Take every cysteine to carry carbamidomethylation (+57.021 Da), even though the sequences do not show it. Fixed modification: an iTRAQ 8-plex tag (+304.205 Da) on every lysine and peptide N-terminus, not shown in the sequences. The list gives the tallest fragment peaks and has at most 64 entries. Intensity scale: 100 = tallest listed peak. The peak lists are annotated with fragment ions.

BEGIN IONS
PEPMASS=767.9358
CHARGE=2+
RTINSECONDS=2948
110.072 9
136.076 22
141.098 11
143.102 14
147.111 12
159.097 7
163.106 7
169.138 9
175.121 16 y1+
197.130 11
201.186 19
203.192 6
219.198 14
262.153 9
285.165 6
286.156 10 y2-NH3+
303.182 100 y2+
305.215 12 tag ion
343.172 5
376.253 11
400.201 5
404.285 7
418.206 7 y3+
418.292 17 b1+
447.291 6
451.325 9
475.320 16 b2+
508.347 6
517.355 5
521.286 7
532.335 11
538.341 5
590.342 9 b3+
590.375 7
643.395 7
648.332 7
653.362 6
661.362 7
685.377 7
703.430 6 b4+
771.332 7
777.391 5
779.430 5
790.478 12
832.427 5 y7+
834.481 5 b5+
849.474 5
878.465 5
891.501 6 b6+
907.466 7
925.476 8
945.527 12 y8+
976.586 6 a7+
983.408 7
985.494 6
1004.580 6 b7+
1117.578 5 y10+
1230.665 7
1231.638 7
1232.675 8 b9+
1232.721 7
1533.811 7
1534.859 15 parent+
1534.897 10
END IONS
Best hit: LGDIMGILN[Deamidated]QR - firm
Mods: deamidation on N9
Mass error: +5.1 ppm
Neutral mass: 1533.857 Da

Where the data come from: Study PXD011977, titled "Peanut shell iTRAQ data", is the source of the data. In terms of species, the sample is from Arachis hypogaea. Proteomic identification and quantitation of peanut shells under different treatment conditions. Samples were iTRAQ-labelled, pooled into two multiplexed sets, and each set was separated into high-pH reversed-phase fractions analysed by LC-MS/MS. Experimental condition: run type: fraction series; material: shell; extract: high-pH reversed-phase peptide fraction; itraq channels: mixed treatment conditions. Proteolysis was carried out with trypsin. These spectra were measured on TripleTOF 5600.